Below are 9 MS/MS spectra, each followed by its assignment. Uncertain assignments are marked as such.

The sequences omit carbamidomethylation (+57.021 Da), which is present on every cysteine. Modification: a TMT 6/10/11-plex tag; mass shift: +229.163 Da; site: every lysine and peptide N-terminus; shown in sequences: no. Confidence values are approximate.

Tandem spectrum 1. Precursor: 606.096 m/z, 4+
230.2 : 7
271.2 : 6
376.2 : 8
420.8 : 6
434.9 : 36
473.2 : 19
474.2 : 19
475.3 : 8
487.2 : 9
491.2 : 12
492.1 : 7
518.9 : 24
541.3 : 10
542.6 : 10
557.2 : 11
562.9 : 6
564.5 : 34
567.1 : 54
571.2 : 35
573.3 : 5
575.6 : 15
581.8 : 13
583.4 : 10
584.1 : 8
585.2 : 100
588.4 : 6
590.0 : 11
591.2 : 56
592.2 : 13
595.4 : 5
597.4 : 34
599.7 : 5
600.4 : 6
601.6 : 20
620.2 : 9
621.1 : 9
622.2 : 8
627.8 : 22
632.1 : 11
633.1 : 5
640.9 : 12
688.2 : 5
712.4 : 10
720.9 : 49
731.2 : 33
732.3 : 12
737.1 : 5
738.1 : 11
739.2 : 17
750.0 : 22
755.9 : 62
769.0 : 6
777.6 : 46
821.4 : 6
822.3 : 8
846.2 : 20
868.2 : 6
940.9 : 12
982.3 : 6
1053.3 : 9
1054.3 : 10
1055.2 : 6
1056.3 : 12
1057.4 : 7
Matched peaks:
mz,ion
541.3,y4
591.2,y8²⁺
640.9,y9²⁺ +V
720.9,y10²⁺ +C
777.6,y11²⁺ +L
518.9,y11³⁺
846.2,y12²⁺ +H
564.5,y12³⁺
597.4,y13³⁺ +V
731.2,b4
434.9,b5²⁺ +H
571.2,b7²⁺ +LC
621.1,b8²⁺ +V
557.2,b10³⁺ +AK
940.9,b12²⁺ +PD
627.8,b12³⁺
750.0,b15³⁺ +RPL
491.2,a2 or b6²⁺
632.1,y9-H2O²⁺ or b3
601.6,parent-H2O⁴⁺
732.3,b4 isotope
Sequence: ECIVHLCVAKPDRPLR
Chance of being right: 0.99
Could also be: none
Chemical formula: C100[13C]8H183N29[15N]2O27S2
Residues whose order the peaks leave open: E1-I3, A9-K10, P11-D12, R13-L15

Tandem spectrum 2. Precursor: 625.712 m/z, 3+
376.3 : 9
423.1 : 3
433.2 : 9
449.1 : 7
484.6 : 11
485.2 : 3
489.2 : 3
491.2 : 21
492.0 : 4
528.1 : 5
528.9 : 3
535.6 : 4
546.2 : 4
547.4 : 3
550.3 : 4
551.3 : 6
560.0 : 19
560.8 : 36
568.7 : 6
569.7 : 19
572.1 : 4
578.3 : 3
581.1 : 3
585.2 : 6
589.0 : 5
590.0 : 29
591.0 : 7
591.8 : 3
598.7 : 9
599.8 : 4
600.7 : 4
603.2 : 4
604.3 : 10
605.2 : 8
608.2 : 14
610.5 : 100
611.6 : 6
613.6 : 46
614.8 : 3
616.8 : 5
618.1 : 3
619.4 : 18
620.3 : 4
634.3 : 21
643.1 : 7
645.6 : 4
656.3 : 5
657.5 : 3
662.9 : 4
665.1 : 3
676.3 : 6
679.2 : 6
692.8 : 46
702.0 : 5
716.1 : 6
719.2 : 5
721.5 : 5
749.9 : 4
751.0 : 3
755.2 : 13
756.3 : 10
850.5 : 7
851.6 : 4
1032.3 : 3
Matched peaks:
mz,ion
376.3,y1 +K
491.2,y2 +D
590.0,y3 +V
719.2,y4 +E
484.6,b8²⁺
692.8,b12²⁺
569.7,b10-H2O²⁺
634.3,b11-H2O²⁺
492.0,y2 isotope
591.0,y3 isotope
Sequence: ATAVLVIASTEVDK
Chance of being right: 0.99
Could also be: none
Chemical formula: C78[13C]8H149N17[15N]2O26
Residues whose order the peaks leave open: A1-A8, S9-T10

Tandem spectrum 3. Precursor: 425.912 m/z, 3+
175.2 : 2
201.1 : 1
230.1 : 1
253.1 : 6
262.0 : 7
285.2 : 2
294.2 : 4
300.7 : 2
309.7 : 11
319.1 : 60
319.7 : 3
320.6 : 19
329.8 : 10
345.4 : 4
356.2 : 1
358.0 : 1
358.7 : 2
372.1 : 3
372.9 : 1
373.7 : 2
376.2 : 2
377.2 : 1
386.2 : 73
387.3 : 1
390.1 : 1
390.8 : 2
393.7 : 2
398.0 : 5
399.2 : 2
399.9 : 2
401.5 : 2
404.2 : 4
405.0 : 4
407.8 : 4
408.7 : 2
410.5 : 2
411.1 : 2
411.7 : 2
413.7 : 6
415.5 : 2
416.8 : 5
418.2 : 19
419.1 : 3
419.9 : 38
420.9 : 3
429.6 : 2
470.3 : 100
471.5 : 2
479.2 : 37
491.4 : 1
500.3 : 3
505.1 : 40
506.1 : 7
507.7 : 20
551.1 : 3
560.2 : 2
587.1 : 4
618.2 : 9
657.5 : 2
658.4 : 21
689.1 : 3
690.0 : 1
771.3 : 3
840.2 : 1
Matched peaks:
mz,ion
262.0,y2 +SR
319.1,y3 +G
418.2,y4 +V
505.1,y5 +S
253.1,y5²⁺
618.2,y6 +I
309.7,y6²⁺
500.3,b3 +AQA
587.1,b4 +S
658.4,b5 +A
329.8,b5²⁺
771.3,b6 +I
386.2,b6²⁺
429.6,b7²⁺ +S
479.2,b8²⁺ +V
507.7,b9²⁺ +G
411.1,b2-H2O
320.6,b5-H2O²⁺
470.3,b8-H2O²⁺
419.9,parent-H2O³⁺
419.1,y4 isotope
506.1,y5 isotope
Sequence: AQASAISVGSR
Chance of being right: 0.99
Could also be: none
Chemical formula: C50[13C]4H95N16[15N]O18
Residues whose order the peaks leave open: A1-A3, S10-R11

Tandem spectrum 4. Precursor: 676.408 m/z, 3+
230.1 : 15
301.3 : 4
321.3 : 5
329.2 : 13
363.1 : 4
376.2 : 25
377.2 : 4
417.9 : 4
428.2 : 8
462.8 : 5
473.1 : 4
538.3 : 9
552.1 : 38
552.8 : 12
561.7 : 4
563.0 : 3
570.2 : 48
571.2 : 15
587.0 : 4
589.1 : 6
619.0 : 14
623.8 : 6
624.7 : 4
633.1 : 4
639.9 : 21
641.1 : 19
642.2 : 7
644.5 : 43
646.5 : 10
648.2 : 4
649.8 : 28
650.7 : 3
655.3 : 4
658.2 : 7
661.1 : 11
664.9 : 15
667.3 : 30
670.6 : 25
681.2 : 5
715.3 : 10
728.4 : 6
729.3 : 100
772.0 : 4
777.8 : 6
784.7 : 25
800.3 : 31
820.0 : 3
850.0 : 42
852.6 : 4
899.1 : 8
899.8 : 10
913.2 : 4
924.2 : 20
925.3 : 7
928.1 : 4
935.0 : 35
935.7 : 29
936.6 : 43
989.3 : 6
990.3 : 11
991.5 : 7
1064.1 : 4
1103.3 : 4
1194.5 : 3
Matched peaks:
mz,ion
376.2,y1 +K
473.1,y2 +P
570.2,y3 +P
924.2,y6 +PQE
462.8,y6²⁺
772.0,y10²⁺
800.3,y11²⁺ +G
850.0,y12²⁺ +V
329.2,b1 +V
428.2,b2 +V
552.8,b7²⁺
664.9,b9²⁺ +PQ
729.3,b10²⁺ +E
777.8,b11²⁺ +P
681.2,y4-H2O
301.3,a1
670.6,parent-H2O³⁺
377.2,y1 isotope
571.2,y3 isotope
925.3,y6 isotope
Sequence: VVGSSSKPQEPPK
Chance of being right: 0.99
Could also be: none
Chemical formula: C82[13C]12H158N19[15N]3O26
Residues whose order the peaks leave open: S4-K7, P8-Q9

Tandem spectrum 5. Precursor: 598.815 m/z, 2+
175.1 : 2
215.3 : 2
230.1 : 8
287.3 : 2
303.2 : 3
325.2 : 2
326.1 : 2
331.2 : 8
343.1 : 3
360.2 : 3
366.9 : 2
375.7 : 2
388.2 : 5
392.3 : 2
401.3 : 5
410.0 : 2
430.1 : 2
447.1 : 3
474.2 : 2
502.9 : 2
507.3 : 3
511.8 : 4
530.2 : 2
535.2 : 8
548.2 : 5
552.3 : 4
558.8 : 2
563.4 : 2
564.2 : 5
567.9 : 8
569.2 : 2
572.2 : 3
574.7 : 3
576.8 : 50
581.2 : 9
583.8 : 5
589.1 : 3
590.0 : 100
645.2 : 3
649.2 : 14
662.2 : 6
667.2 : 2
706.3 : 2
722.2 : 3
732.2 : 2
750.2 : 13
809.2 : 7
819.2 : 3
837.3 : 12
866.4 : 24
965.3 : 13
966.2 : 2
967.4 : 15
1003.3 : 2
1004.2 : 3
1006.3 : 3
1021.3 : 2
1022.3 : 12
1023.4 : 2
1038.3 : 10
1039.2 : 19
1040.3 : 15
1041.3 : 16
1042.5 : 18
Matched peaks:
mz,ion
175.1,y1 +R
447.1,y4 +SQG
548.2,y5 +T
662.2,y6 +N
809.2,y7 +F
866.4,y8 +G
331.2,b1 +T
388.2,b2 +G
535.2,b3 +F
649.2,b4 +N
750.2,b5 +T
837.3,b6 +S
965.3,b7 +Q
1022.3,b8 +G
343.1,y3-NH3
530.2,y5-H2O
645.2,y6-NH3
732.2,b5-H2O
819.2,b6-H2O
303.2,a1
722.2,a5
590.0,parent-H2O²⁺
966.2,b7 isotope
1023.4,b8 isotope
Sequence: TGFNTSQGR
Chance of being right: 0.99
Could also be: none
Chemical formula: C47[13C]4H82N15[15N]O17
Residues whose order the peaks leave open: none

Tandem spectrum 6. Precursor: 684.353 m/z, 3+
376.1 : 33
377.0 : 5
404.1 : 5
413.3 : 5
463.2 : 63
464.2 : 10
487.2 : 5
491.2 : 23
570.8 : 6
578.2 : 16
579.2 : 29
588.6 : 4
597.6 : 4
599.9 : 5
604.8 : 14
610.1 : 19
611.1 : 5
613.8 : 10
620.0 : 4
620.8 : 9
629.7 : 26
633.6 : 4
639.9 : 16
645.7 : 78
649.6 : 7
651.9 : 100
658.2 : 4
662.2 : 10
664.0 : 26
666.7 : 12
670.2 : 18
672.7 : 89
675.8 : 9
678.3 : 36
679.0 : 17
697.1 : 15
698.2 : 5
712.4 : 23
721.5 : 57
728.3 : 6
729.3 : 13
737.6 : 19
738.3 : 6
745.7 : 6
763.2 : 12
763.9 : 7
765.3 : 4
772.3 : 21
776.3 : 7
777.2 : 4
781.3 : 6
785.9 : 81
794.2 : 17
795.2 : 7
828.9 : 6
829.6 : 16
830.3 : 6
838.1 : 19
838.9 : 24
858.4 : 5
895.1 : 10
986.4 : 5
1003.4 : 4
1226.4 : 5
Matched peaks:
mz,ion
376.1,y1 +K
463.2,y2 +S
610.1,y3 +F
697.1,y4 +S
413.3,y5²⁺ +Q
662.2,y9²⁺
487.2,b3 +TGV
728.3,b5 +IQ
1226.4,b9
613.8,b9²⁺
721.5,b11²⁺ +QS
838.9,b13²⁺ +FS
604.8,b9-H2O²⁺
672.7,b11-H3PO4²⁺
712.4,b11-H2O²⁺
745.7,b12-H3PO4²⁺
785.9,b12-H2O²⁺
829.6,b6 or b13-H2O²⁺
651.9,parent-H3PO4³⁺
377.0,y1 isotope
464.2,y2 isotope
611.1,y3 isotope
698.2,y4 isotope
Sequence: TGVIQTS(ph)TEQSFSK
Chance of being right: 0.70
Could also be: TGVIQTST(ph)EQSFSK (0.25); TGVIQT(ph)STEQSFSK (0.05)
The peaks do not settle the modification site.

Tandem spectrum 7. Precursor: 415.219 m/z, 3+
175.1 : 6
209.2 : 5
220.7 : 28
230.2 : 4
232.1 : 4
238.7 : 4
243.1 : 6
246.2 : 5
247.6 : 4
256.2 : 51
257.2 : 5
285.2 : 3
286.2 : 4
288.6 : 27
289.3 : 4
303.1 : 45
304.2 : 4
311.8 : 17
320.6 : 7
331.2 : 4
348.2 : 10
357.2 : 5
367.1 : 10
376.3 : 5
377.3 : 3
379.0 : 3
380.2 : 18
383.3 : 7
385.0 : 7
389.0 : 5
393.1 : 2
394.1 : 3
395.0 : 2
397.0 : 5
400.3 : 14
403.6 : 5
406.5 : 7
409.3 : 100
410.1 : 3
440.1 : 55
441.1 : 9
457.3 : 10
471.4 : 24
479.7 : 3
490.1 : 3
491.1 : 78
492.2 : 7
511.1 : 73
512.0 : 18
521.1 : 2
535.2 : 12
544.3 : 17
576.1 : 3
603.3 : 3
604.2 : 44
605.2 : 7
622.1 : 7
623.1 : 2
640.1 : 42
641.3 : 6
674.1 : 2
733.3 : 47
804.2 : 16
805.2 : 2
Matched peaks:
mz,ion
175.1,y1 +R
440.1,y3 +HQ
220.7,y3²⁺
511.1,y4 +A
256.2,y4²⁺
640.1,y5 +E
320.6,y5²⁺
457.3,y7²⁺ +CI
331.2,b1 +T
491.1,b2 +C
604.2,b3 +I
733.3,b4 +E
367.1,b4²⁺
804.2,b5 +A
471.4,b6²⁺ +H
535.2,b7²⁺ +Q
311.8,y5-H2O²⁺
303.1,y2 or a1
409.3,parent-H2O³⁺
441.1,y3 isotope
492.2,b2 isotope
512.0,y4 isotope
605.2,b3 isotope
641.3,y5 isotope
805.2,b5 isotope
Sequence: TCIEAHQR
Chance of being right: 0.99
Could also be: none
Chemical formula: C48[13C]4H87N16[15N]O16S
Residues whose order the peaks leave open: none

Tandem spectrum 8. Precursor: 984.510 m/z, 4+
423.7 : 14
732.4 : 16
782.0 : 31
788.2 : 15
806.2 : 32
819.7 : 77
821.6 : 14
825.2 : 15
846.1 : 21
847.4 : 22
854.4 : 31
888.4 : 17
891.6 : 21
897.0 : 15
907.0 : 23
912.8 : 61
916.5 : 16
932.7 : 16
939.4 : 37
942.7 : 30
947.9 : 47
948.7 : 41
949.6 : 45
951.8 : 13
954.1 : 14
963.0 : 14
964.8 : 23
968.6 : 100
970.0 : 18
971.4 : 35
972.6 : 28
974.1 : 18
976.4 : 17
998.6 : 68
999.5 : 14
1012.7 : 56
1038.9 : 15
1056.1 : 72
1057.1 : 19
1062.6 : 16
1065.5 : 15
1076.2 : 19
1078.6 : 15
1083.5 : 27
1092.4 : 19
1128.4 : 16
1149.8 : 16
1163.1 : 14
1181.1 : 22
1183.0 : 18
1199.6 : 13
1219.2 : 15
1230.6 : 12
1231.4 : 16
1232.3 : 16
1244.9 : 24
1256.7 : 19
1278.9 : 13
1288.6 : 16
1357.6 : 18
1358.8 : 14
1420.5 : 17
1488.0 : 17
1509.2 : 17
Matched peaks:
mz,ion
888.4,y8
1199.6,y11 +PIT
1256.7,y12 +G
1357.6,y13 +T
912.8,y18²⁺
1012.7,y20²⁺ +QA
1163.1,y23²⁺ +STL
1244.9,y24²⁺ +Y
1288.6,y25²⁺ +S
998.6,b8
1056.1,b19²⁺
999.5,b8 isotope
1358.8,y13 isotope
Sequence: TTAGTYSSPPPASYSTLQAPALSVTGPITANSEQIAR
Chance of being right: 0.90
Could also be: none
Chemical formula: C169[13C]4H277N44[15N]O59
Residues whose order the peaks leave open: T1-S8, P9-A12, S15-L17, Q18-A19, P20-V24, P27-T29, A30-R37

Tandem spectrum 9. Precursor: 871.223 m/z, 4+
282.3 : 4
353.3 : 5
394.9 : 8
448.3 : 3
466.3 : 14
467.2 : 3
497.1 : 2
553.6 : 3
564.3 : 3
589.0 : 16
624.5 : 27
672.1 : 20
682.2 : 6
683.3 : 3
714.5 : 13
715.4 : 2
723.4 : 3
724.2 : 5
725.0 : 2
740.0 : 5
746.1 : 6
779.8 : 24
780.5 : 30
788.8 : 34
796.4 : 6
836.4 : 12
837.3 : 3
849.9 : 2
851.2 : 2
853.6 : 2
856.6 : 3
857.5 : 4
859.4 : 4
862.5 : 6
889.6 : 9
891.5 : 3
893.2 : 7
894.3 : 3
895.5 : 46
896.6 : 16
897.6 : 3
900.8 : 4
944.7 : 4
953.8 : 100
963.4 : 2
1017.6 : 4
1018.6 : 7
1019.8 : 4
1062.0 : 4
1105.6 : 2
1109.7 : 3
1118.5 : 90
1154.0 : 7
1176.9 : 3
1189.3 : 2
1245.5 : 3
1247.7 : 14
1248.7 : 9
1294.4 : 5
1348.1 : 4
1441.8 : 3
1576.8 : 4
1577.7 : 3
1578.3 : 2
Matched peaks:
mz,ion
466.3,y4
394.9,y7²⁺ +PPQ
889.6,y8 +T
1018.6,y9 +E
672.1,y12²⁺ +PNL
856.6,y16²⁺
953.8,y18²⁺ +PP
1118.5,y21²⁺ +PTM
1189.3,y23²⁺ +AA
1294.4,y25²⁺ +PI
796.4,b5
895.5,b6 +V
1105.6,b8 +PI
1176.9,b9 +A
589.0,b9²⁺
1247.7,b10 +A
624.5,b10²⁺
1576.8,b13 +PTM
788.8,y7 or b13²⁺
467.2,y4 isotope
896.6,b6 isotope
1019.8,y9 isotope
1248.7,b10 isotope
1577.7,b13 isotope
Sequence: LQDPLVPIAAPTMPPSGPQPNLETPPQPPPR
Chance of being right: 0.90
Could also be: none
Chemical formula: C155[13C]4H254N39[15N]O45S
Residues whose order the peaks leave open: L1-L5, P7-I8, P11-M13, S16-Q19, P20-L22, P25-Q27, P28-R31

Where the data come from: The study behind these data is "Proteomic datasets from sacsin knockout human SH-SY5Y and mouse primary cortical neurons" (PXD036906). The sample is from Mus musculus. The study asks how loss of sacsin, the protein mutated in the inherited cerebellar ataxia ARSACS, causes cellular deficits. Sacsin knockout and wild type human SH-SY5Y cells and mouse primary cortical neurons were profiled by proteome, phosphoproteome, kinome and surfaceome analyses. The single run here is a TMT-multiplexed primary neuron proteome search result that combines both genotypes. The proteins underwent trypsin digestion. The method of fragmentation was CID. Low-resolution MS/MS; allow 0.5 m/z on fragment masses.